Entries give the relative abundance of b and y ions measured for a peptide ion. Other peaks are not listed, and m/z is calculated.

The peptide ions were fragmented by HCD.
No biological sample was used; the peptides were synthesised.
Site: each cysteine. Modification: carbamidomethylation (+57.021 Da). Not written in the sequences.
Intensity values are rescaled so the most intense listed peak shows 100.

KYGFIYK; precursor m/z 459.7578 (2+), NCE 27
147.113 26 y1
292.166 11 b2
310.176 32 y2
349.187 1 b3
423.260 6 y3
496.255 4 b4
570.329 3 y4
609.340 16 b5
627.350 50 y5
772.403 12 b6
790.413 100 y6

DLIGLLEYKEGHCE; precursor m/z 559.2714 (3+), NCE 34
148.060 16 y1
229.118 73 b2
308.091 37 y2
342.202 6 b3
399.224 4 b4
445.150 8 y3
461.690 8 y7(2+)
502.171 12 y4
526.211 11 y8(2+)
582.753 43 y9(2+)
631.214 15 y5
639.295 17 y10(2+)
667.806 100 y11(2+)
724.348 56 y12(2+)
759.309 22 y6
922.372 34 y7
1051.415 28 y8
1164.499 12 y9
1334.604 2 y11

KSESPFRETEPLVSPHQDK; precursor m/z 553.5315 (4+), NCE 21
596.286 67 b10(2+)
624.310 33 y5
695.008 67 y18(3+)
701.354 100 b12(2+)
711.342 33 y6

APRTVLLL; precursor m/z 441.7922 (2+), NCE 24
132.102 37 y1
245.186 26 y2
319.703 14 b6(2+)
376.245 16 b7(2+)
525.314 11 b5
638.398 100 b6
751.482 72 b7

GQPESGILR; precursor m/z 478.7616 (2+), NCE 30
175.119 4 y1
186.087 24 b2
288.203 2 y2
386.222 76 y7(2+)
458.309 5 y4
545.341 33 y5
674.383 17 y6
771.436 100 y7

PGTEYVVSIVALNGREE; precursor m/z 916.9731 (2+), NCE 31
148.060 5 y1
155.081 20 b2
256.129 45 b3
385.172 100 b4
433.204 2 y3
490.226 81 y4
548.235 83 b5
604.269 23 y5
647.304 92 b6
717.353 20 y6
746.372 52 b7
778.925 3 b15(2+)
788.390 50 y7
833.404 16 b8
843.446 5 b16(2+)
887.458 56 y8
946.488 8 b9
1000.542 25 y9
1045.556 9 b10
1087.574 91 y10
1116.594 5 b11
1186.643 73 y11
1285.711 33 y12
1448.774 20 y13
1577.817 2 y14

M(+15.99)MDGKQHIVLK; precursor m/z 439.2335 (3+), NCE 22
147.113 44 y1
260.197 12 y2
279.083 12 b2
305.208 8 y5(2+)
359.265 12 y3
369.237 6 y6(2+)
394.110 6 b3
422.676 12 b7(2+)
461.795 35 y8(2+)
472.349 17 y4
479.218 17 b8(2+)
519.309 100 y9(2+)
528.752 38 b9(2+)
584.829 67 y10(2+)
609.408 10 y5

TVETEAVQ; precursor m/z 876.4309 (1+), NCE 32
147.076 71 y1
201.123 100 b2
246.145 52 y2
330.166 82 b3
560.256 34 b5
631.293 70 b6
730.362 16 b7

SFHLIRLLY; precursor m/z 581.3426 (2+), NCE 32
182.081 7 y1
235.108 3 b2
295.165 3 y2
372.167 36 b3
377.722 19 b6(2+)
434.264 16 b7(2+)
464.292 100 y7(2+)
485.251 9 b4
490.806 8 b8(2+)
537.827 5 y8(2+)
564.350 13 y4
598.335 2 b5
677.434 52 y5
754.436 5 b6
790.519 78 y6
867.520 7 b7
927.577 30 y7
980.604 4 b8

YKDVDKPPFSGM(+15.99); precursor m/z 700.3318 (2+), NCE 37
166.053 26 y1
223.075 13 y2
292.166 19 b2
310.107 7 y3
407.193 25 b3
457.175 2 y4
506.261 6 b4
554.228 13 y5
618.800 3 y11(2+)
621.288 8 b5
651.281 100 y6
749.383 4 b6
779.376 8 y7
846.436 2 b7
894.403 10 y8
993.471 7 y9
1108.498 16 y10

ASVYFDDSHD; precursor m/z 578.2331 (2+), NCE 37
134.045 7 y1
159.076 27 b2
258.145 10 b3
271.104 100 y2
358.136 59 y3
421.208 2 b4
449.664 2 y7(2+)
473.163 34 y4
588.190 51 y5
735.258 69 y6
898.321 58 y7
997.390 4 y8

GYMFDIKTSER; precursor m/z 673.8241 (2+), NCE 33
175.119 30 y1
221.092 69 b2
304.162 4 y2
310.672 4 y5(2+)
352.133 42 b3
367.214 14 y6(2+)
391.194 17 y3
424.727 14 y7(2+)
492.241 59 y4
498.261 53 y8(2+)
499.201 4 b4
563.782 68 y9(2+)
614.228 10 b5
620.336 86 y5
645.313 11 y10(2+)
727.312 4 b6
733.420 73 y6
848.447 98 y7
956.455 2 b8
995.516 100 y8
1126.556 43 y9
1172.529 1 b10

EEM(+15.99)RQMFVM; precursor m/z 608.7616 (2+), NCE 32
150.058 76 y1
249.127 47 y2
345.647 20 b5(2+)
411.168 16 b6(2+)
484.702 9 b7(2+)
562.229 12 b4
690.288 28 b5
811.395 6 y6
821.328 82 b6
958.431 11 y7
968.396 100 b7
1067.465 17 b8

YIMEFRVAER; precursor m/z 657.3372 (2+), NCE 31
175.119 100 y1
277.155 51 b2
304.162 6 y2
315.688 2 y5(2+)
375.199 9 y3
389.222 63 y6(2+)
408.195 6 b3
453.743 4 y7(2+)
474.267 19 y4
519.263 12 y8(2+)
537.238 5 b4
575.805 14 y9(2+)
777.437 4 y6
840.407 9 b6
906.479 4 y7
939.476 2 b7
1010.513 7 b8
1037.520 12 y8
1139.555 56 b9